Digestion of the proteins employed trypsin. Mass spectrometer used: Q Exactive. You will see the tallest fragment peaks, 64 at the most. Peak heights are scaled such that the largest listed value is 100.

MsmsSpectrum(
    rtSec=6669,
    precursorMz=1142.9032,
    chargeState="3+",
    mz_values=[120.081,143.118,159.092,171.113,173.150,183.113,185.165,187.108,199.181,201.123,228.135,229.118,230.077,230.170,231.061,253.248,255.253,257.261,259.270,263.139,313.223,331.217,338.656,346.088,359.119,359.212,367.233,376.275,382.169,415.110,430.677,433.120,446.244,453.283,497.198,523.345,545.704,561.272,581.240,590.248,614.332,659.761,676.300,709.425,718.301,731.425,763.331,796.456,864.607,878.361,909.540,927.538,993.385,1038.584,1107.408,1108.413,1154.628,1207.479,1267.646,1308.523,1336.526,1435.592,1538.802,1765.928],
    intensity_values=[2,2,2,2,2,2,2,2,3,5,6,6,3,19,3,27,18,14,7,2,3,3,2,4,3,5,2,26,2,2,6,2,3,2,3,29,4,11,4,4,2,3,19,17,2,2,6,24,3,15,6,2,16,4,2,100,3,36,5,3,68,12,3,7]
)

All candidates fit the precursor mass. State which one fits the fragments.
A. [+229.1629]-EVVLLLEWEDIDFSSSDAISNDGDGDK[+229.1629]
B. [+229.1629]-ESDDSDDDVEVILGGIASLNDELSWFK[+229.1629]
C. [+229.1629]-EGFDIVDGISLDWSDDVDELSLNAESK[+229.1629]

Chosen: B ([+229.1629]-ESDDSDDDVEVILGGIASLNDELSWFK[+229.1629]). Match counts for b and y ions: 2 for A, 20 for B and 2 for C.

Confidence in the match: almost certain
Ions assigned: 120.081 [imm. F], 143.118 [internal LG-CO], 159.092 [imm. W], 171.113 [internal LG], 183.113 [internal SL-H2O], 201.123 [internal SL], 228.135 [internal LN], 229.118 [internal VE], 230.077 [internal ND], 230.170 [cleaved tag], 231.061 [internal DD], 331.217 [a1], 346.088 [internal DDD], 359.119 [internal NDE], 359.212 [b1], 376.275 [y1], 433.120 [internal DDSD], 446.244 [b2], 523.345 [y2], 561.272 [b3], 676.300 [b4], 709.425 [y3], 763.331 [b5], 796.456 [y4], 878.361 [b6], 909.540 [y5], 993.385 [b7], 1038.584 [y6], 1108.413 [b8], 1207.479 [b9], 1267.646 [y8], 1308.523 [a10], 1336.526 [b10], 1435.592 [b11], 1538.802 [y11], 1765.928 [y14]